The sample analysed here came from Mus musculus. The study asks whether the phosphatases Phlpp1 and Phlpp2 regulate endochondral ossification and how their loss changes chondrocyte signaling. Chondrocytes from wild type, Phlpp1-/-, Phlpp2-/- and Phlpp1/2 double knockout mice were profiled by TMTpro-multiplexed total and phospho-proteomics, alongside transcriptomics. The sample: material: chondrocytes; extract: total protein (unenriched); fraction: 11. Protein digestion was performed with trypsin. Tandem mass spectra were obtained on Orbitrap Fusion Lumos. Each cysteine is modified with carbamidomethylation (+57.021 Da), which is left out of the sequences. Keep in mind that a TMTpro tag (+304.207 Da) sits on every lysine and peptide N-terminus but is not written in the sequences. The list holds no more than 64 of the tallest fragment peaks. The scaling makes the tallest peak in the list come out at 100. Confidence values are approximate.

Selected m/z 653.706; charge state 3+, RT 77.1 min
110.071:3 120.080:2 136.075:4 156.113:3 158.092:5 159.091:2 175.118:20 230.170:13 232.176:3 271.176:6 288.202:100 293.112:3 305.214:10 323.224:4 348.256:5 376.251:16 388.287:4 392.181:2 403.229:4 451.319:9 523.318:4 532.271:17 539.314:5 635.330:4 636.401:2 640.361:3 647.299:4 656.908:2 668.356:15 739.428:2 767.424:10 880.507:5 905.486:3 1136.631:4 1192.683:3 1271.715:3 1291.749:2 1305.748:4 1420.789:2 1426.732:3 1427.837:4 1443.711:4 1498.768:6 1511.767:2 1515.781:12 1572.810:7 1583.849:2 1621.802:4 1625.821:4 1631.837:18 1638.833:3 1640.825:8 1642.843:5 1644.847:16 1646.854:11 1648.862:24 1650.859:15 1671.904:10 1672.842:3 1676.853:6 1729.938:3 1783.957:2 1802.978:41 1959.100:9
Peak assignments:
ion	m/z
imm Y	136.075
y1-NH3	158.092
y1	175.118
y2-NH3	271.176
y2	288.202
internal YE	293.112
whole tag	305.214
a1	348.256
b1	376.251
internal YEV	392.181
y3	403.229
y4	532.271
b2	539.314
a3	640.361
y5	647.299
b6(2+)	656.908
b3	668.356
a4	739.428
b4	767.424
b5	880.507
y7	1192.683
y8	1291.749
y9	1420.789
b7	1427.837
y10	1583.849
b9	1671.904
precursor	1959.100
Suggested sequence: AYEVLKDEDLR
ID confidence: 99%
Also possible: -
PTMs: only the fixed ones
Matched intensity: 51%
From protein: DnaJ homolog subfamily C member 10 (Dnajc10, Q9DC23)
Location: 83-93
Organism: Mus musculus
Neutral mass: 1958.096 Da
Order taken from the database: none